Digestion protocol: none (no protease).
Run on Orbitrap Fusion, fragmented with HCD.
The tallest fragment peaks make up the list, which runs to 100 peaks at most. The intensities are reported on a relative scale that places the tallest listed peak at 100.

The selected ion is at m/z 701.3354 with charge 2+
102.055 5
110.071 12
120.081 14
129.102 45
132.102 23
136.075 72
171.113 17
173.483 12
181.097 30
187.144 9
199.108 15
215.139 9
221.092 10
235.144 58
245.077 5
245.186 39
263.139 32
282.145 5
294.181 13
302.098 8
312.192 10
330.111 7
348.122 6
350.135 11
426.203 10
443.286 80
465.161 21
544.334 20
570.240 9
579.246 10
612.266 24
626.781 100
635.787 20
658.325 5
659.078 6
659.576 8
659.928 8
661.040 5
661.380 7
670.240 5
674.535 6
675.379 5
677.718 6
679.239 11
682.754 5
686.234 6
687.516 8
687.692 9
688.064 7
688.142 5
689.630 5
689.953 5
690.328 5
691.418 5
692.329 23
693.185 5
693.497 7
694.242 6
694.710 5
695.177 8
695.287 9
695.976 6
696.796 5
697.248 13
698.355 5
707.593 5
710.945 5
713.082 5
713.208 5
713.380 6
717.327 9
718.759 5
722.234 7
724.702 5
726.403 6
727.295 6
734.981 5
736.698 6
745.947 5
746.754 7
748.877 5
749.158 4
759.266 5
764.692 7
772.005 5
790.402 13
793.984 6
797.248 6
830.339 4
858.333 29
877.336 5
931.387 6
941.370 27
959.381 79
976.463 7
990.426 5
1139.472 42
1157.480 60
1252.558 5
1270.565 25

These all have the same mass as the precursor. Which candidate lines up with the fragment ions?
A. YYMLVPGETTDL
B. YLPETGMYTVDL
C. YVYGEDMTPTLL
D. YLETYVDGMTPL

C, which is YVYGEDMTPTLL.

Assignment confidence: firm
Matched peaks:
Imm-E	102.055
y1	132.102
Imm-Y	136.075
int(TP-CO)	171.113
int(TP-H2O)	181.097
int(TL-CO)	187.144
int(TP)	199.108
int(TL)	215.139
int(YG)	221.092
a2	235.144
int(ED)	245.077
y2	245.186
b2	263.139
int(PTL-H2O)	294.181
int(GED)	302.098
int(PTL)	312.192
int(DMT-H2O)	330.111
int(DMT)	348.122
int(YGE)	350.135
b3	426.203
y4	443.286
int(YGED)	465.161
y5	544.334
b5	612.266
y6	675.379
precursor-H2O^2+	692.329
b6	727.295
y7	790.402
a7	830.339
b7	858.333
a8	931.387
b8-H2O	941.370
b8	959.381
y9	976.463
b10-H2O	1139.472
b10	1157.480
b11-H2O	1252.558
b11	1270.565